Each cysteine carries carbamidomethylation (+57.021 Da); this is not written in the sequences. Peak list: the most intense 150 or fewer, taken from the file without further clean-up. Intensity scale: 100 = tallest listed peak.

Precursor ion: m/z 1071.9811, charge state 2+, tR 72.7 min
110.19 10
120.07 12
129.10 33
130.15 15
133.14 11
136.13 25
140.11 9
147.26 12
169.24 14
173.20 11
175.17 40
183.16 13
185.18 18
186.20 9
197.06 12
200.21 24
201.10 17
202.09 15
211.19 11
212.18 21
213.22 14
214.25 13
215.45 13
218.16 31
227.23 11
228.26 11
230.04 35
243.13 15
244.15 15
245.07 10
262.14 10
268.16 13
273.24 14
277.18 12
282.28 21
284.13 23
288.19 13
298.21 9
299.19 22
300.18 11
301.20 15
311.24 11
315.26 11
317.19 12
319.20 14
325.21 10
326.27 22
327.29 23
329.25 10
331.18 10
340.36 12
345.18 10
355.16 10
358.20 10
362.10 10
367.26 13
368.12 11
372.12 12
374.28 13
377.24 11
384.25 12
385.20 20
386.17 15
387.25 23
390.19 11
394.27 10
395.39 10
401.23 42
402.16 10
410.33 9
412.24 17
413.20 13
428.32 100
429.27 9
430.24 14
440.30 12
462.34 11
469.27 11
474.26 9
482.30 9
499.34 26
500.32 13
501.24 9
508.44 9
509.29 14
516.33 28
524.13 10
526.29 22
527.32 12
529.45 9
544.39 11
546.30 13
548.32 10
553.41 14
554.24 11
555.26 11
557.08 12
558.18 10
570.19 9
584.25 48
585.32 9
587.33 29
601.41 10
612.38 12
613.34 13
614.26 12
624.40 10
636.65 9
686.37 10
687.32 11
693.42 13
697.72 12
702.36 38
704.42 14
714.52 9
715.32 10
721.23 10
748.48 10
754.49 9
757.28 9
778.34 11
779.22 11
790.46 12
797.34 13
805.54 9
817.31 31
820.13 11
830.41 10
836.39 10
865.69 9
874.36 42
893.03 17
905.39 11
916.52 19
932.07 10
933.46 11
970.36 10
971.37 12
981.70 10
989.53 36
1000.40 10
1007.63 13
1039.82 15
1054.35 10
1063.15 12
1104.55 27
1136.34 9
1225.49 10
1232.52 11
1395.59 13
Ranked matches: {"QTSLNGFYQDN[+0.9840]GDDADLLR": "99%"}
Intensity explained: 28%; Bonds covered: 17 of 18; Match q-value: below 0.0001; Stretches of unproven order: Q1-T2
Peak labels: 584.25 = b6-NH3; 401.23 = y3; 874.36 = y8; 175.17 = y1; 702.36 = y6; 989.53 = y9; 230.04 = b2; 817.31 = y7; 587.33 = y5; 516.33 = y4; 1104.55 = y10; 136.13 = imm(Y); 526.29 = b5-H2O; 299.19 = b3-H2O; 212.18 = b2-H2O; 412.24 = b4-H2O; 430.24 = b4; 288.19 = y2; 1395.59 = y12; 1063.15 = parent-H2O²⁺; 120.07 = imm(F); 317.19 = b3; 1232.52 = y11; 544.39 = b5; 748.48 = b7; 601.41 = b6; 585.32 = b6-NH3+i

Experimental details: Sample conditions: organism: Salmonella enterica serovar Typhimurium; material: cells; medium: M9CA medium with glucose. The digest was prepared with trypsin. Mass spectrometer used: Orbitrap Fusion Lumos. MS2 resolution: low (0.5 m/z tolerance).